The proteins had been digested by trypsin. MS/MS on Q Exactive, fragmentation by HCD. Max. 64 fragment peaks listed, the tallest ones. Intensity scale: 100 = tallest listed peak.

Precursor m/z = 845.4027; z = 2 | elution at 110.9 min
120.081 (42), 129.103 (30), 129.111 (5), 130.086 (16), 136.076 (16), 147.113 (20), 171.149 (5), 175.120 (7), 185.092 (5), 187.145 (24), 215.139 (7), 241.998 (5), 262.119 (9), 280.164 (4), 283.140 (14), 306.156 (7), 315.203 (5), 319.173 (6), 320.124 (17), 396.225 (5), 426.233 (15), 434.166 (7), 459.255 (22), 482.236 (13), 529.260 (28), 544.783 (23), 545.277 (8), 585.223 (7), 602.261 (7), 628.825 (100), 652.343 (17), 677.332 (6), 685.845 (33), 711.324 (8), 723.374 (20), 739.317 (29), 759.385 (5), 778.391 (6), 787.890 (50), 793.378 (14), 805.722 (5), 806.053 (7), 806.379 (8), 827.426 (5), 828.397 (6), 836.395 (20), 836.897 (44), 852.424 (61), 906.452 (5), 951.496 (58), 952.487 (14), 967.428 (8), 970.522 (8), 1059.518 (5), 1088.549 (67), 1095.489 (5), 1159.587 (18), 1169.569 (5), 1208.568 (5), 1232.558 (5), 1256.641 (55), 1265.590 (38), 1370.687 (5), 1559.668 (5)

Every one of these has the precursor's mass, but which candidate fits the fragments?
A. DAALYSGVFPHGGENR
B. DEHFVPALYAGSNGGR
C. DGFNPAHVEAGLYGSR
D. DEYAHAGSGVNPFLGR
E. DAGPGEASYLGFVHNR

C
The b and y ions that match come to 2 for A, 3 for B, 23 for C, 3 for D and 2 for E.

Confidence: near certain
Fragment ions: 120.081 = imm(F) | 136.076 = imm(Y) | 175.120 = y1 | 262.119 = internal-FN | 283.140 = internal-NPA | 306.156 = internal-PAH | 319.173 = y3 | 320.124 = b3 | 434.166 = b4 | 482.236 = y4 | 544.783 = y10++ | 602.261 = b6 | 628.825 = y12++ | 652.343 = y6 | 677.332 = y13-NH3++ | 685.845 = y13++ | 711.324 = a7 | 723.374 = y7 | 739.317 = b7 | 759.385 = y14++ | 787.890 = y15++ | 836.395 = prec-H2O++ | 836.897 = prec-NH3++ | 852.424 = y8 | 951.496 = y9 | 967.428 = b9 | 1088.549 = y10 | 1095.489 = b11 | 1159.587 = y11 | 1208.568 = b12 | 1256.641 = y12 | 1370.687 = y13